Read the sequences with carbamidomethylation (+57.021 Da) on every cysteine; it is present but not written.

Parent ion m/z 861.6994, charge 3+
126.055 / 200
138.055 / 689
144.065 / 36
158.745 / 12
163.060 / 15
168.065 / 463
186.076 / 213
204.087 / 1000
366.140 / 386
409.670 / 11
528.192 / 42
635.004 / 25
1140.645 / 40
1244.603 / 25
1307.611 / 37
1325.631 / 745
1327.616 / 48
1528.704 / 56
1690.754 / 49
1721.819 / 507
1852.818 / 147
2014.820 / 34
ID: M[+15.9949]PQCPTLESQEGENSEEKGDSSK [possible, 60%]; else another sequence or form [possible, 40%]
Identified fragments: 1852.818 y17

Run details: The sample analysed here came from Homo sapiens. Recorded for this sample: strain: HCT116; material: cells; treatment: DSP crosslinking; extract: immunoprecipitation, on-bead tryptic digest. The sample was digested using trypsin. These spectra were measured on Q Exactive Plus. Peaks come from MaxQuant's processed lists, in which most multiply charged fragments are given as 1+.